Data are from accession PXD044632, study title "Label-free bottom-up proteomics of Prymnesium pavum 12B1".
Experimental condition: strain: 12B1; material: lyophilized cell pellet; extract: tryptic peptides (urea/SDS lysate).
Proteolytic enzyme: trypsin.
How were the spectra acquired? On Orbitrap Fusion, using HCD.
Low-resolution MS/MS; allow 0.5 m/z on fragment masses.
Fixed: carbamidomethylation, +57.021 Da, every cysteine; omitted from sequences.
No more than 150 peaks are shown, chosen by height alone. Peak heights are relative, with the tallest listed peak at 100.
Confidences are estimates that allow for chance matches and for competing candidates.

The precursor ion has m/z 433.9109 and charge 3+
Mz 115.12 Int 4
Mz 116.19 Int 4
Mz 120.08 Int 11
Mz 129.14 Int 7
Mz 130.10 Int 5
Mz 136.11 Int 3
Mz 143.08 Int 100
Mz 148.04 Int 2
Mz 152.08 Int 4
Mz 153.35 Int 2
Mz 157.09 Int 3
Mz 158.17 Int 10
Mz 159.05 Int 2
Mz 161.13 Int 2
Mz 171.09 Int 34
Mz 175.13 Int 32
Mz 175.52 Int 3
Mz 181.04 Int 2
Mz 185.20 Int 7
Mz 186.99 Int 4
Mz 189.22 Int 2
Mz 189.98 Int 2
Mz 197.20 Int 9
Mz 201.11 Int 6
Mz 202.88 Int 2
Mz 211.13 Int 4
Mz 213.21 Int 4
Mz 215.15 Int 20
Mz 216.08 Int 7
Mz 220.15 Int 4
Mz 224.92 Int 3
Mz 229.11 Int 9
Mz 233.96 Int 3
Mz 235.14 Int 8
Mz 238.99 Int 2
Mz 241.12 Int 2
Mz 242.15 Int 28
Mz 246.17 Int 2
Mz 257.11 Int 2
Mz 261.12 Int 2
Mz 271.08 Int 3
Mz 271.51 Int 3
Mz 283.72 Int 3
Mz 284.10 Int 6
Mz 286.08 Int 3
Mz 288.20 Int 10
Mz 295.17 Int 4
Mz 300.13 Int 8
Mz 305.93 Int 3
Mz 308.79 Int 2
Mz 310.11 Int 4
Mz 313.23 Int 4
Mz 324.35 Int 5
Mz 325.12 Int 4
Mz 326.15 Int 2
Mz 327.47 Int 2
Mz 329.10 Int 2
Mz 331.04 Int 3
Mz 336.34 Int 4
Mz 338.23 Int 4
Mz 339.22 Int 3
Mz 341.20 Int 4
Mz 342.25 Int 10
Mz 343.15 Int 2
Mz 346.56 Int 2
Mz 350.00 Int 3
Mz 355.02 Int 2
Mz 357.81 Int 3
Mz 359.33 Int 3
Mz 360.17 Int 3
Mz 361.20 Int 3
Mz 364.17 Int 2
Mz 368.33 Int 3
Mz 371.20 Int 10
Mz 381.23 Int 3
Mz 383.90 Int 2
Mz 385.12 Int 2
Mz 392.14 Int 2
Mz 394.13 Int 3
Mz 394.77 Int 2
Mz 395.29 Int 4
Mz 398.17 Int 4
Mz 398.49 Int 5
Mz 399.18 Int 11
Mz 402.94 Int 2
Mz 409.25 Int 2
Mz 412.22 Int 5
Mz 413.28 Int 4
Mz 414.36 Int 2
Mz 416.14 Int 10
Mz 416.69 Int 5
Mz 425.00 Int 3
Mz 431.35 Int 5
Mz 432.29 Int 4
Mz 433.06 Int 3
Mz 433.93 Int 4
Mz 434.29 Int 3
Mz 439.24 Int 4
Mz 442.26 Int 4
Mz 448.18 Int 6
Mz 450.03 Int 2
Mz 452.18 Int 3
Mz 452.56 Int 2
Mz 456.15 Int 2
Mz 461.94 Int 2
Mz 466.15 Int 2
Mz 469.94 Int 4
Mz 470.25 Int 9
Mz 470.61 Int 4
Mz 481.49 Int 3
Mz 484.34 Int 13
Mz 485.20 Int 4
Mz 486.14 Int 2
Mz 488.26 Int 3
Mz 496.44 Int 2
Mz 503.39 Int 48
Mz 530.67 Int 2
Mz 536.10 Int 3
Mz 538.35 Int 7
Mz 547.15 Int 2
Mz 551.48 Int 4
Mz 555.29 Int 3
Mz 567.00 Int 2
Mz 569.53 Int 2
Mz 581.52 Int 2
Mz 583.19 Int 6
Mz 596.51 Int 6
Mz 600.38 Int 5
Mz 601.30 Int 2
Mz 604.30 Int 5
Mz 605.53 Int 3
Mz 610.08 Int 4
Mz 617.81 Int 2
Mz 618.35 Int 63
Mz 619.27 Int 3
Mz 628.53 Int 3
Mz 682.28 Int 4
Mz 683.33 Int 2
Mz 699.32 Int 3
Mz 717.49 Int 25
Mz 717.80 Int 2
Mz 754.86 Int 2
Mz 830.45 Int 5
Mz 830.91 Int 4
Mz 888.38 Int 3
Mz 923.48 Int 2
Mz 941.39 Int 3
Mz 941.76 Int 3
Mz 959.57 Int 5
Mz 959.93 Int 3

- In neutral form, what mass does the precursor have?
  That works out to 1298.711 Da: (m/z − 1.00728) × 3.

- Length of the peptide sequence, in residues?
  It has 12 residues.

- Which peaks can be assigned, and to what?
  143.08 = a2; 158.17 = y1-NH3; 171.09 = b2; 175.13 = y1; 242.15 = b3; 288.20 = y2; 341.20 = b4; 399.18 = b8^2 or y3-NH3; 416.14 = y3 or y7^2; 470.25 = b5; 503.39 = y4; 618.35 = y5; 619.27 = y5 13C; 717.49 = y6; 830.45 = y7; 959.57 = y8

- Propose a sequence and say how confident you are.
  #1 GLAVELVDSQLR (prob. 99%)